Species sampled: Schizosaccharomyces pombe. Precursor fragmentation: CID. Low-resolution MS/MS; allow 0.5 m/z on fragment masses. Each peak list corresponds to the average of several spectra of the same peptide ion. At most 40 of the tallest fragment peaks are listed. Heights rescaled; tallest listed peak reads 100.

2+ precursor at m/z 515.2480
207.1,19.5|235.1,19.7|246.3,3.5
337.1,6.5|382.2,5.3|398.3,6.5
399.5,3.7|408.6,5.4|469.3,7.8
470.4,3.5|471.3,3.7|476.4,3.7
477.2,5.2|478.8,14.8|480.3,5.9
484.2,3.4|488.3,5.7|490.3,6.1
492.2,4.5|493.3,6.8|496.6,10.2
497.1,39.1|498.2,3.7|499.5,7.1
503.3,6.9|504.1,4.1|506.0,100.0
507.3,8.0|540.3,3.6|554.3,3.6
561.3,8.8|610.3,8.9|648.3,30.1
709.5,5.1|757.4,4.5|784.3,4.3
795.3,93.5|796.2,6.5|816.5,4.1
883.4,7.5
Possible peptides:
1. AYFSAEDVK | 99%
Theoretical neutral mass: 1028.4815 Da
Intensity explained: 64%
Cleavages seen: 6 of 8
Organism: Schizosaccharomyces pombe
Order not fixed by the main ion series: A1-Y2, E6-D7
Peak assignments:
207.1,19.5 [a2]|235.1,19.7 [b2]|246.3,3.5 [y2]
337.1,6.5 [n/a]|382.2,5.3 [b3]|398.3,6.5 [y7++]
399.5,3.7 [n/a]|408.6,5.4 [n/a]|469.3,7.8 [b4]
470.4,3.5 [n/a]|471.3,3.7 [n/a]|476.4,3.7 [n/a]
477.2,5.2 [n/a]|478.8,14.8 [n/a]|480.3,5.9 [n/a]
484.2,3.4 [n/a]|488.3,5.7 [n/a]|490.3,6.1 [y4]
492.2,4.5 [n/a]|493.3,6.8 [n/a]|496.6,10.2 [n/a]
497.1,39.1 [n/a]|498.2,3.7 [n/a]|499.5,7.1 [n/a]
503.3,6.9 [n/a]|504.1,4.1 [n/a]|506.0,100.0 [precursor-H2O++]
507.3,8.0 [n/a]|540.3,3.6 [b5]|554.3,3.6 [n/a]
561.3,8.8 [y5]|610.3,8.9 [n/a]|648.3,30.1 [y6]
709.5,5.1 [n/a]|757.4,4.5 [n/a]|784.3,4.3 [b7]
795.3,93.5 [y7]|796.2,6.5 [y7 isotope]|816.5,4.1 [n/a]
883.4,7.5 [b8]